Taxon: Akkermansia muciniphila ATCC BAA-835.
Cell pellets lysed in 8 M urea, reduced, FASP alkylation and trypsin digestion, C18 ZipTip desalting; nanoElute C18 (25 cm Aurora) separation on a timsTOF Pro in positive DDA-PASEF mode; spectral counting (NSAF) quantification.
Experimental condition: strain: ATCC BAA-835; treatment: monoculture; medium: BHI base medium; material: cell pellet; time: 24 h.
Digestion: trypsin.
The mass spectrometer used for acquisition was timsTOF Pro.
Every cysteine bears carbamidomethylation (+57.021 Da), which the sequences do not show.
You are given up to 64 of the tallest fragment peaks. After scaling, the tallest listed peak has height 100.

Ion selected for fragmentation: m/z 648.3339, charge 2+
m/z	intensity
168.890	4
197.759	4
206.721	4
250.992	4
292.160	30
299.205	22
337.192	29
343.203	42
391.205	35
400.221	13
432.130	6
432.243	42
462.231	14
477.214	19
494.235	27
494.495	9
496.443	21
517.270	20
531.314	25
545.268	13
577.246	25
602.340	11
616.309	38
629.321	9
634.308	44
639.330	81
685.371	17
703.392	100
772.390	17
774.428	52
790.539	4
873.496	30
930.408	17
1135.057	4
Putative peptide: MAYGVATAVPTSK
Confidence: 99%
PTMs: none
Error: -4.5 ppm
Backbone bonds with an ion: 6 of 12
Neutral mass: 1294.653 Da
Cleavage: one end was not made by the enzyme
Stretches of unproven order: M1-G4, P10-K13
What each peak is:
432.243,y4
531.314,y5
602.340,y6
639.330,precursor-H2O²⁺
685.371,y7-H2O
703.392,y7
774.428,y8
873.496,y9